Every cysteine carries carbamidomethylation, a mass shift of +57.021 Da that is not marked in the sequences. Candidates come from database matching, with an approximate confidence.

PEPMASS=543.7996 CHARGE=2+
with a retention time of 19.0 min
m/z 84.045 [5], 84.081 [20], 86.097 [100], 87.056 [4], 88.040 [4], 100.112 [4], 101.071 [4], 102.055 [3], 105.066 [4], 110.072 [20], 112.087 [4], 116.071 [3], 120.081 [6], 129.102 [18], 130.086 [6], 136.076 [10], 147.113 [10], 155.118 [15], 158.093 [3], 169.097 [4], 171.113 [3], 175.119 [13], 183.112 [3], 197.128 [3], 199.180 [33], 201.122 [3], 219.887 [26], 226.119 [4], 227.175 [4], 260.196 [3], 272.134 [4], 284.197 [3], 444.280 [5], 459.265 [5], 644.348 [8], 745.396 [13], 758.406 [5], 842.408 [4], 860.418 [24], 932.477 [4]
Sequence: LIDTGQGLNR
How sure: 0.99
Modifications: none; Formula: C45H79N15O16; Monoisotopic mass: 1085.5829 Da; Precursor mass error: +1.6 ppm; Intensity explained: 56%; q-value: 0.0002; Protein match: Non-canonical E2 ubiquitin-conjugating enzyme C-terminal domain-containing protein (PF3D7_0811400, C0H4U0); Taxon: Plasmodium falciparum; Residues the ladder does not order: G5-Q6, G7-N9
Interpreted peaks: 84.045 imm Q-NH3 | 86.097 imm L/I | 87.056 imm N | 88.040 imm D | 101.071 imm Q | 112.087 imm R-NH3 | 158.093 y1-NH3 | 171.113 internal-GL | 175.119 y1 | 199.180 a2 | 227.175 b2 | 272.134 y2-NH3 | 459.265 y4 | 644.348 y6 | 745.396 y7 | 842.408 y8-H2O | 860.418 y8

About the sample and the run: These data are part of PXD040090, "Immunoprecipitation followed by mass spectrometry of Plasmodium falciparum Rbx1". Material from Plasmodium falciparum 3D7 was analysed. Interaction partners of the Plasmodium falciparum RING-box protein Rbx1 were identified by Myc-Trap immunoprecipitation from parasites episomally expressing myc-tagged PfRbx1. Wild type D10 parasites processed the same way served as the control, with three experiments each. The sample: genotype: episomal PfRbx1-myc expression; treatment: Myc-Trap immunoprecipitation; extract: anti-Myc immunoprecipitate eluate. Proteins were digested with trypsin. The mass spectrometer used was Q Exactive HF, with HCD as the fragmentation method.